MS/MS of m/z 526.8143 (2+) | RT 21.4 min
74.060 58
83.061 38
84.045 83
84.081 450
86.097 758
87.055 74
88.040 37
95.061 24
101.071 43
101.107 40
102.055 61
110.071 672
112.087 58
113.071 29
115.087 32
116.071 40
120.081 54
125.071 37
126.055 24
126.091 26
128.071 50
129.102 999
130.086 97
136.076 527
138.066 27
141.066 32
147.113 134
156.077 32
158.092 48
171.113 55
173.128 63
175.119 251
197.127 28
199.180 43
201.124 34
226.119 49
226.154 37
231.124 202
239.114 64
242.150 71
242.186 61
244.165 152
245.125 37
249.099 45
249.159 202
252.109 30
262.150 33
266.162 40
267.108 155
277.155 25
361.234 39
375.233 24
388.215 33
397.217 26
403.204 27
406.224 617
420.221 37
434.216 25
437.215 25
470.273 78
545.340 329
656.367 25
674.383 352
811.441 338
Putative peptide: IKHEGLLSR
Reliability: tentative
Close rivals: IKHEGILSR [tentative]
Labelled peaks (best match): 86.097 [immonium L/I], 110.071 [immonium H], 406.224 [y7++], 84.081 [immonium K-NH3], 674.383 [y6+], 811.441 [y7+], 545.340 [y5+], 175.119 [y1+], 267.108 [internal HE], 84.045 [immonium E-H2O], 470.273 [y8++], 239.114 [internal HE-CO], 173.128 [internal LS-CO], 102.055 [immonium E], 242.186 [b2+], 112.087 [immonium R-NH3], 171.113 [internal GL], 158.092 [y1-NH3+], 249.099 [internal HE-H2O], 101.107 [immonium K], 266.162 [internal KH], 361.234 [b3-H2O+], 245.125 [y2-NH3+], 201.124 [internal LS], 262.150 [y2+], 397.217 [y7-H2O++], 437.215 [internal HEGL], 656.367 [y6-H2O+], 375.233 [y3+]

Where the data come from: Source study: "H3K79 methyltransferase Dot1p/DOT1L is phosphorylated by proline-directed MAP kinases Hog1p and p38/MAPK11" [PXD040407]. organism=Saccharomyces cerevisiae. The study maps sites on the H3K79 methyltransferase Dot1p that are phosphorylated by the MAP kinase Hog1p, using in vitro kinase assays with dead-kinase controls (Hog1p-K52R, Hog1p-D144A) to rule out co-purified kinases. This entry holds one run: Dot1p purified from a yeast hog1 slt2 double-knockout strain. The sample: material: purified Dot1p protein (gel band). Enzyme: trypsin. The data come from Q Exactive HF.